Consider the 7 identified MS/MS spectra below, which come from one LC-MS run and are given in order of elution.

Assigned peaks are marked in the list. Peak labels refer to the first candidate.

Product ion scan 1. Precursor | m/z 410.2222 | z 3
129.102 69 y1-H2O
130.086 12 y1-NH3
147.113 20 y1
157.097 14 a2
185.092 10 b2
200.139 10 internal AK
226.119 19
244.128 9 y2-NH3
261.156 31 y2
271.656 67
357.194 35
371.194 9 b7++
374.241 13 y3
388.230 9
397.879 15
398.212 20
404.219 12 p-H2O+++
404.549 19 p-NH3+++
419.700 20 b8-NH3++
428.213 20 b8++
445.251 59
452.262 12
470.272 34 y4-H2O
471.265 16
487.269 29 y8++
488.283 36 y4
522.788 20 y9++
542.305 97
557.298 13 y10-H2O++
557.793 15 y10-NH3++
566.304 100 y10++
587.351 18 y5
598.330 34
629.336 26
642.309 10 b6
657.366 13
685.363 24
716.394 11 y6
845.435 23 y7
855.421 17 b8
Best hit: PSAKEEVNINK
Estimated probability: 99%
Also possible: none in contention
Chemical formula: C52H89N15O19
Calculated monoisotopic mass: 1227.6459 Da

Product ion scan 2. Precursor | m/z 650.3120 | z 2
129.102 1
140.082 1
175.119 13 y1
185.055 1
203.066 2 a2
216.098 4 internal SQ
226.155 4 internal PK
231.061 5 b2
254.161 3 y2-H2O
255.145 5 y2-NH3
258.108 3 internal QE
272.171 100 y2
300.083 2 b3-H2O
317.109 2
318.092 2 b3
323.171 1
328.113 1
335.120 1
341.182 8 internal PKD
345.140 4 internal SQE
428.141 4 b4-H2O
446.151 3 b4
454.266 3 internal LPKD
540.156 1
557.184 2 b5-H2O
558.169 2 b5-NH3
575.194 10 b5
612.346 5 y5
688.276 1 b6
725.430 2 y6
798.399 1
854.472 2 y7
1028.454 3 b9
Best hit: DDSQELPKDPR
Estimated probability: 99%
Also possible: none in contention
Chemical formula: C53H86N16O22
Calculated monoisotopic mass: 1298.6103 Da

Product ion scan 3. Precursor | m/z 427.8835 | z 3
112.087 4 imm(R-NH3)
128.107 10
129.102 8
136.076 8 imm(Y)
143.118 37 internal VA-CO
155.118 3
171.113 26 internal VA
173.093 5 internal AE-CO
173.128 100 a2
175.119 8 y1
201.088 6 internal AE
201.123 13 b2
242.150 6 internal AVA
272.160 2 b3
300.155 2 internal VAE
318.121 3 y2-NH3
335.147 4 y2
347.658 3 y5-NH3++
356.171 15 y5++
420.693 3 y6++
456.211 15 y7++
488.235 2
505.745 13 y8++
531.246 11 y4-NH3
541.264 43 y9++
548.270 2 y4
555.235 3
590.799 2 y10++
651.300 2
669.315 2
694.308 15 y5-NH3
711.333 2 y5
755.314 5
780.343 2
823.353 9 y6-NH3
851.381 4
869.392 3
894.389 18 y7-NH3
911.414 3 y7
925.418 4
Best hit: TVAVAEYGRC(cam)R
Estimated probability: 99%
Also possible: none in contention
Chemical formula: C53H88N18O17S
Calculated monoisotopic mass: 1280.6296 Da

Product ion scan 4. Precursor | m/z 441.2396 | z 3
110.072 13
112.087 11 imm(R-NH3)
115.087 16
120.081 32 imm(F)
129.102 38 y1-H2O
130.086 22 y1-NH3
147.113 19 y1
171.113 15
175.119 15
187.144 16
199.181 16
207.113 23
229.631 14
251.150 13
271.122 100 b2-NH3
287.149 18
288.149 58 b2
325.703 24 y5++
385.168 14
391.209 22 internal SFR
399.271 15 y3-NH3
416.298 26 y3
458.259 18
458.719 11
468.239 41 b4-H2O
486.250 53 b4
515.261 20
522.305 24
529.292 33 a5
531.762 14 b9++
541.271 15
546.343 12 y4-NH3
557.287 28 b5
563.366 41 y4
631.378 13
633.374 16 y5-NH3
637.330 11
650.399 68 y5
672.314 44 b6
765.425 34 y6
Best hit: MRPTADSFRLK
Estimated probability: 99%
Also possible: none in contention
Chemical formula: C57H96N18O16S
Calculated monoisotopic mass: 1320.6972 Da

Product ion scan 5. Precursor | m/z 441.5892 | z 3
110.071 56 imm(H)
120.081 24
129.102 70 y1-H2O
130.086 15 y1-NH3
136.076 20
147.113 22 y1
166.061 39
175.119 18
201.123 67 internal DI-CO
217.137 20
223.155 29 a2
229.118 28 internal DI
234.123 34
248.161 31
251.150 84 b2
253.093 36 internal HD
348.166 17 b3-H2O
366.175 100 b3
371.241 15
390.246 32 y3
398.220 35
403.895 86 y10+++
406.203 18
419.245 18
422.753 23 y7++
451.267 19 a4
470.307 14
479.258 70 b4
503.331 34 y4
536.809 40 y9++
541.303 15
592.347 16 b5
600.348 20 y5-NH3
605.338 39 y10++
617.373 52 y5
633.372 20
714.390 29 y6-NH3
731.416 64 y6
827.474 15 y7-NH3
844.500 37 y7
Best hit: LHDILNNLRSK
Estimated probability: 99%
Also possible: none in contention
Chemical formula: C57H99N19O17
Calculated monoisotopic mass: 1321.7466 Da

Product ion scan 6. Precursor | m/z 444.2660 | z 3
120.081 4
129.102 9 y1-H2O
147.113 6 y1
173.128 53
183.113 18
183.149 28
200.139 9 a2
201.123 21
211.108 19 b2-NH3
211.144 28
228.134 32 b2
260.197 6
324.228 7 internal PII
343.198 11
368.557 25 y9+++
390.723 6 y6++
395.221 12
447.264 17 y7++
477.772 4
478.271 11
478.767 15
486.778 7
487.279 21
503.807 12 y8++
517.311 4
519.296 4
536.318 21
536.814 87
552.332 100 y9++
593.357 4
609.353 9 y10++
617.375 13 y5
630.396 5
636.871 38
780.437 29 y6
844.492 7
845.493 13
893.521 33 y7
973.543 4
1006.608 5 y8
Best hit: LNPIIYSLRNK
Estimated probability: 99%
Also possible: none in contention
Chemical formula: C61H103N17O16
Calculated monoisotopic mass: 1329.7769 Da

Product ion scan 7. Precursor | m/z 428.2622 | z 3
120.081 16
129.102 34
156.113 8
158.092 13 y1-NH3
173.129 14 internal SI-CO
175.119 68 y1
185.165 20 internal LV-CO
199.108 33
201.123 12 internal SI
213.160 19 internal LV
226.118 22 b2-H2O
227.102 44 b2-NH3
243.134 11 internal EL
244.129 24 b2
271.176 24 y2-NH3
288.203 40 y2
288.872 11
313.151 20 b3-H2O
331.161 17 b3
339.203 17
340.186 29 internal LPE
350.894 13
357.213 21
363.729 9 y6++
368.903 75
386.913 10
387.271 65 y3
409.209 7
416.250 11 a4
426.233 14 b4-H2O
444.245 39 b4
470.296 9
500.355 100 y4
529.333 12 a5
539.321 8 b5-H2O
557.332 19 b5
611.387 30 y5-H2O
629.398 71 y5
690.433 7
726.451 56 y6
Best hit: DKSILPELVLR
Estimated probability: 99%
Also possible: none in contention
Chemical formula: C58H103N15O17
Calculated monoisotopic mass: 1281.7656 Da

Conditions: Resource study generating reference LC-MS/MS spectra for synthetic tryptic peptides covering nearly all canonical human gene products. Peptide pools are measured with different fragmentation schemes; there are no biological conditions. Conditions of this sample: run type: standard. Fragmentation technique: HCD. No biological sample was used; the peptides were synthesised.